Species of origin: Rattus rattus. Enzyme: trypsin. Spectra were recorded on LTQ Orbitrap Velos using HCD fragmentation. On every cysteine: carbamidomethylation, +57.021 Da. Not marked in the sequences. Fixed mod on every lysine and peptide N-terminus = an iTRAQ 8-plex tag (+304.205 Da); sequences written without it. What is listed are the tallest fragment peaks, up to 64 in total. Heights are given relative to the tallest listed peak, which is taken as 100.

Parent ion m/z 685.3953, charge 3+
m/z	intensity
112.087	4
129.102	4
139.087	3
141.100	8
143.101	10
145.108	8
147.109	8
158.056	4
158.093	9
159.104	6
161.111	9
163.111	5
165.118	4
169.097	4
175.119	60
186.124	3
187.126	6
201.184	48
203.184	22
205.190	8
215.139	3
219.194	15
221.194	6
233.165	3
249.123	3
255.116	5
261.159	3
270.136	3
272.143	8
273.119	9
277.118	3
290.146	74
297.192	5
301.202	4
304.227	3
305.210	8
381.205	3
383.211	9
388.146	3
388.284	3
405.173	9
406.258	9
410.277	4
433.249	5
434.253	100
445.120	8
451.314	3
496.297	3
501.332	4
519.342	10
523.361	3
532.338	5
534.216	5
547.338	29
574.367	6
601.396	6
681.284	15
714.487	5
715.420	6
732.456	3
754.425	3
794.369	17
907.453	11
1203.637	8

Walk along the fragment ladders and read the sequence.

The neutral mass is 2053.164 Da for the 3+ precursor at m/z 685.3953.

y series from the C-terminal end, starting value H2O + H+ (19.018):
y1 175.119: +156.101 = R
y2 290.146: +115.027 = D
y3 405.173: +115.027 = D
y4 534.216: +129.043 = E
y5 681.284: +147.068 = F
y6 794.369: +113.085 = L/I
y7 907.453: +113.084 = L/I
Last y -> MH+ (whole peptide): 1146.72 = a gap, not read here

b-ion ladder, read starting at the N-terminus, from a single proton (1.007):
b1 434.253: +433.246 = E with the terminal +304.21
b2 547.338: +113.085 = L/I

From b 547.338, y 907.453 and the neutral mass: 600.39 = a gap, not read here

What the steps support is EL<gap 600.39>LLFEDDR; they leave the rest open. Leu and Ile weigh the same, so both are written L.

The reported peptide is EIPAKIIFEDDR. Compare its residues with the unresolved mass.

600.39 Da is PAK[iTRAQ8plex], whose residues add up to 600.390.
The peptide's calculated mass is 2053.167 Da.

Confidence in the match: very strong
What each peak is:
175.119	y(1)
290.146	y(2)
405.173	y(3)
534.216	y(4)
681.284	y(5)
794.369	y(6)
907.453	y(7)
754.425	y(10)(2+)
434.253	b(1)
547.338	b(2)
574.367	b(5)(2+)
158.093	y(1)-17
273.119	y(2)-17
388.146	y(3)-17
406.258	a(1)
519.342	a(2)
141.100	int. PA-28
169.097	int. PA
233.165	int. IF-28
249.123	int. FE-28
261.159	int. IF
277.118	int. FE
601.396	int. PAK
714.487	int. IPAK
112.087	immonium R-17
305.210	whole tag